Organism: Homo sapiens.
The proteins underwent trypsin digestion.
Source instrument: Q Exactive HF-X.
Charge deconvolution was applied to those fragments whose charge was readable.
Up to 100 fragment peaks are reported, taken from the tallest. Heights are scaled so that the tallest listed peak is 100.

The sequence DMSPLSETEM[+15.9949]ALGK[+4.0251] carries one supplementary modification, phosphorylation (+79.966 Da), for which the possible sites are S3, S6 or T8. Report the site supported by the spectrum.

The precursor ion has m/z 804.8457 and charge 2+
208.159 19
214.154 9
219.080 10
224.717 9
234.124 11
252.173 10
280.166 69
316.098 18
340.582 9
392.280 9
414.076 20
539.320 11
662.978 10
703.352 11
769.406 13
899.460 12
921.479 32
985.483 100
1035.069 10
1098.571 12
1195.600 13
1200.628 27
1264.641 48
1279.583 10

What is seen for b3 at 414.076, y9 at 985.483 and y11 at 1195.600 fits S3 and does not fit S6. On the basis of b3 at 414.076, y9 at 985.483 and y11 at 1195.600, the site that fits is S3, not T8. With the modification at S3, the peptide reads DMS[+79.9663]PLSETEM[+15.9949]ALGK[+4.0251].

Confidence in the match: secure, 99%
Peak annotations: 985.48 -> y9, 1264.64 -> y12-H3PO4, 921.48 -> y9-CH4SO, 414.08 -> b3, 208.16 -> y2, 316.10 -> b3-H3PO4, 1195.60 -> y11, 769.41 -> y7, 1098.57 -> y10, 539.32 -> y5, 219.08 -> a2, 392.28 -> y4